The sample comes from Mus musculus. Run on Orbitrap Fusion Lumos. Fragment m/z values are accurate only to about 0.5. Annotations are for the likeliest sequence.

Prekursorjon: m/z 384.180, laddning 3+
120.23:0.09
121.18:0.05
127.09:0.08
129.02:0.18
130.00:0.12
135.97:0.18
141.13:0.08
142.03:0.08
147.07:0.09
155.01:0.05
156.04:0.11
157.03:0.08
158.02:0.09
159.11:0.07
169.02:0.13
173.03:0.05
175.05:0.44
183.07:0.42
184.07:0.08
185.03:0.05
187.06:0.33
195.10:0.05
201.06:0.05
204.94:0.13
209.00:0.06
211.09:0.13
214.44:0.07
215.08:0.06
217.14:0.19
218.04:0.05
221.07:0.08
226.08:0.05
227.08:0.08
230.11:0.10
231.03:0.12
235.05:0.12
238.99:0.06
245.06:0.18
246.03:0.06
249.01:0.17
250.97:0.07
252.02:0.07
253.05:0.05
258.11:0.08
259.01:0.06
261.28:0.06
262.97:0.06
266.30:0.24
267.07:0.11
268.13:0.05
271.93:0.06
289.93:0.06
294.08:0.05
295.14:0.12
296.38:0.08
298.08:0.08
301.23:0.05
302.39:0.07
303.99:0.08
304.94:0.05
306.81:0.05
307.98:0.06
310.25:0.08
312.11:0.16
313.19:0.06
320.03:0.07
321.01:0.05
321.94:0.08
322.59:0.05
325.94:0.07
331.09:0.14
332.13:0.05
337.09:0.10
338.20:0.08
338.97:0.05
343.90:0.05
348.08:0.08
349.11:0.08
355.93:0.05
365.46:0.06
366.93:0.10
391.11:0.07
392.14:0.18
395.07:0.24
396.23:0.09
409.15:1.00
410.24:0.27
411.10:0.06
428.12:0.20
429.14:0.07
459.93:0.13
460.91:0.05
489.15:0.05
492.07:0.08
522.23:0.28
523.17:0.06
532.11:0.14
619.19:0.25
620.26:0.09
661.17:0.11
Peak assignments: y1 (147.07); y8²⁺ (428.12); b4 (532.11); y1-H2O (129.02); y6²⁺ or b5²⁺ (310.25); b3 or b7²⁺ (395.07); b5 or y6 (619.19)
Best hit: S[Phospho]QVHSVAQSK - leaning
Measured neutral mass: 1149.518 Da